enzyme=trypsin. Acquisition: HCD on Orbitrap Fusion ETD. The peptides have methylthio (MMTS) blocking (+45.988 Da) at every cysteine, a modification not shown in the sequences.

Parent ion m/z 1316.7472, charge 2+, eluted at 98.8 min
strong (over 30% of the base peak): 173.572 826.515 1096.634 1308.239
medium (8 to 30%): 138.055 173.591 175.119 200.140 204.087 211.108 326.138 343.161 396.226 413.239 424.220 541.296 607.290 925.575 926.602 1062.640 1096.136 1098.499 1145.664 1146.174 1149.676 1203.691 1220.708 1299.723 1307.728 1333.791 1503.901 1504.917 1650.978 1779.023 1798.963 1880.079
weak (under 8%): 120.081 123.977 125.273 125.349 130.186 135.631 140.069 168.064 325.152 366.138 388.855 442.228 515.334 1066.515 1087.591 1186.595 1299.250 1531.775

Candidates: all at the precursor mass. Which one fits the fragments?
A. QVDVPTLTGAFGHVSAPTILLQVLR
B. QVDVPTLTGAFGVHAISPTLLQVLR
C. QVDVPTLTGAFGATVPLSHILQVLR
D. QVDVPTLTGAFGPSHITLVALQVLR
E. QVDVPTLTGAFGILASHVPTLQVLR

QVDVPTLTGAFGILASHVPTLQVLR, choice E. The number of matched b and y ions is 11 for A, 11 for B, 11 for C, 11 for D and 17 for E.

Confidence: confident
Annotated peaks: 826.52 -> y7, 1096.63 -> y21^2+ isotope, 1308.24 -> precursor-17^2+, 1096.14 -> y21^2+, 1333.79 -> y12, 1220.71 -> y11, 1307.73 -> precursor-18^2+, 1149.68 -> y10, 343.16 -> b3, 1504.92 -> y14 isotope, 1779.02 -> y17, 1503.90 -> y14, 1146.17 -> y22^2+ isotope, 925.58 -> y8, 1880.08 -> y18, 424.22 -> b4-18, 1650.98 -> y15, 1062.64 -> y9, 1203.69 -> y11-17, 175.12 -> y1, 1145.66 -> y22^2+, 413.24 -> int(PTLT), 541.30 -> int(PTLTGA), 211.11 -> b2-17, 326.14 -> b3-17, 200.14 -> a2, 1186.60 -> b12, 515.33 -> y4, 442.23 -> b4, 325.15 -> b3-18, 120.08 -> imm(F)